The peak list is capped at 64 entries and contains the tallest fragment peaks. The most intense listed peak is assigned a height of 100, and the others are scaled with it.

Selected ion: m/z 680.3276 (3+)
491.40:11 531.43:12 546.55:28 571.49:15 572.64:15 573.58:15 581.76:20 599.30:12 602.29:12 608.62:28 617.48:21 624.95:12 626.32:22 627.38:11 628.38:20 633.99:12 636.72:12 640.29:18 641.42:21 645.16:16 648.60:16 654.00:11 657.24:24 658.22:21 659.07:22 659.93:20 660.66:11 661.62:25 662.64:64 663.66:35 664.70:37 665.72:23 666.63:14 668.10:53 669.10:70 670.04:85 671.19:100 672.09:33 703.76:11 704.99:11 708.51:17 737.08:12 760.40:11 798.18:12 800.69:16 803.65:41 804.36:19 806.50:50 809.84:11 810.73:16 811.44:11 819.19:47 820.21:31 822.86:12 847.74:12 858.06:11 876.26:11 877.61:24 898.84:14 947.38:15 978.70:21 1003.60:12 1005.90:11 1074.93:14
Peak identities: 491.40 = y5, 806.50 = y8 +EGE, 877.61 = y9 +A, 978.70 = y10 +T, 571.49 = y11 2+ +Y, 531.43 = b10 2+, 617.48 = b12 2+ +TA, 876.26 = b17 2+, 947.38 = b19 2+ +AA
Interpretation: ANSKAQLGQYTAEGESDAAK
Match probability: 90%
Also possible: nothing close
Modifications: none
Molecular formula: C84H135N25O34
Calculated mass: 2037.9603 Da
Precursor error: +0.3 ppm
Share of listed intensity explained: 12%
Bond coverage: 7 of 19
Source protein: Fructose-bisphosphate aldolase (SELMODRAFT_227983, D8RHD1)
Organism: Selaginella moellendorffii

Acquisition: The origin of the sample is Selaginella moellendorffii. Sample conditions: run type: fraction series; material: green tissue; extract: native protein extract, size exclusion chromatography; fraction: SEC fraction 23. Protein digestion was performed with trypsin. Instrument for these spectra: Orbitrap Fusion Lumos. Fragments were measured at unit resolution, so match them within 0.5 m/z.